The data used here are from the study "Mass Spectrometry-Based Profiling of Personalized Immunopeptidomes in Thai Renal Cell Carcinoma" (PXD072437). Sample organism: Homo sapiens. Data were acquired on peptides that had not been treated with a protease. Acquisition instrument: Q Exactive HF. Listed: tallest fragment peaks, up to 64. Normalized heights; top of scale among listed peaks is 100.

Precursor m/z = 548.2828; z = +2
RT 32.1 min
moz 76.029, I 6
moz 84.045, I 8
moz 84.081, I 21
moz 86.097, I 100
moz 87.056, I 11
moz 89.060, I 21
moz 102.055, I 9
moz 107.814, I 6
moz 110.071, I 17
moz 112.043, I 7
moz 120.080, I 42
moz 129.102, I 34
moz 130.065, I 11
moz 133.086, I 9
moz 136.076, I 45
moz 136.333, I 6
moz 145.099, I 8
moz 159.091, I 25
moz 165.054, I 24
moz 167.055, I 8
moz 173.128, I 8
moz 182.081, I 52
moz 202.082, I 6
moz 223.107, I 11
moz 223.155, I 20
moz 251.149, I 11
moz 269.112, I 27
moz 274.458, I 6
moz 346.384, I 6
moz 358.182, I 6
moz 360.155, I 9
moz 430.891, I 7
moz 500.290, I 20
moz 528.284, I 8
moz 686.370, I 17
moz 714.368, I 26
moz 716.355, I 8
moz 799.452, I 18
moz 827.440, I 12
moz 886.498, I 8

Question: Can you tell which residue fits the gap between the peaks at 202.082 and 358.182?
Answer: The gap equals 156.100 and corresponds to arginine (R), which has a residue mass of 156.101.

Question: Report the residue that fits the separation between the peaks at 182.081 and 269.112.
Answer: The gap is 87.031, which matches serine (S), residue mass 87.032.

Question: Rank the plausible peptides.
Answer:
1. NSRGIWLSY, probability 0.99

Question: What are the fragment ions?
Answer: immonium L/I (86.097) | a1 (87.056) | immonium Y (136.076) | immonium W (159.091) | y1 (182.081) | b2 (202.082) | y2 (269.112) | b3 (358.182) | a5 (500.290) | b5 (528.284) | a6 (686.370) | b6 (714.368)

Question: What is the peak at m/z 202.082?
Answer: The identity of the m/z 202.082 peak is b2: the first 2 residues (NS), charge 1+.

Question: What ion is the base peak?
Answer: The peak at m/z 86.097 is the ion immonium L/I, which here means the immonium ion of leucine or isoleucine.

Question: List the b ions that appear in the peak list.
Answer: b2, b3, b5 and b6.

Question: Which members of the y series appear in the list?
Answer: y1 and y2.